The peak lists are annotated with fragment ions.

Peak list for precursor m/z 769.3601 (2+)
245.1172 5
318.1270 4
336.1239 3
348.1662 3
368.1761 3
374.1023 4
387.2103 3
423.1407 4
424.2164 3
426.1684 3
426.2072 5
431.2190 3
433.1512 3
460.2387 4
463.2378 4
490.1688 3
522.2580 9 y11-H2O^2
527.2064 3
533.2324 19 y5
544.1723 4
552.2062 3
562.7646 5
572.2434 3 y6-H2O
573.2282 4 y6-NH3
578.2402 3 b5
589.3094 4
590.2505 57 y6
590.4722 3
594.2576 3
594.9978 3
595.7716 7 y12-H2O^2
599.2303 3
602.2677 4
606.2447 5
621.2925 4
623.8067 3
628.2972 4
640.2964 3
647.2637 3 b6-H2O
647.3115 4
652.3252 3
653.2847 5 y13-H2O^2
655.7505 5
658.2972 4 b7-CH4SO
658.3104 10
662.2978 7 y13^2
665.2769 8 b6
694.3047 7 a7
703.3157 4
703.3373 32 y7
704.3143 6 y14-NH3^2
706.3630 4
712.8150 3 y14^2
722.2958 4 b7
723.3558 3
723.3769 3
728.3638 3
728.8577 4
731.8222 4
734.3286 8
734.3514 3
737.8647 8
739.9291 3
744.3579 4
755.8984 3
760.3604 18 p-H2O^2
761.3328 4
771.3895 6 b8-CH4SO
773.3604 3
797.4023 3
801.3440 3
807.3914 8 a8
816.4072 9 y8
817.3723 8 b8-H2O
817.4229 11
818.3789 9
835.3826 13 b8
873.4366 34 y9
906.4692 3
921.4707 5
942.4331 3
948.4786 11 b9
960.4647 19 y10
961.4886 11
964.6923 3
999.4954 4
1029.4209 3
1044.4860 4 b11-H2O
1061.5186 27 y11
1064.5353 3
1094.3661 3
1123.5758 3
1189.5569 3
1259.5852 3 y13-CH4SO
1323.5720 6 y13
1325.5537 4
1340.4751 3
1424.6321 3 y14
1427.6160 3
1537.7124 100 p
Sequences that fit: {"ITDM[Oxidation]TSGLLGGEDGR": "almost certain"}
Calculated mass: 1536.7090 Da; Share of listed intensity explained: 62%; Bonds covered: 9 of 14; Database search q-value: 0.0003; Residues the ladder does not order: D3-M4, G11-R15

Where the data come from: The enzyme used for digestion was trypsin.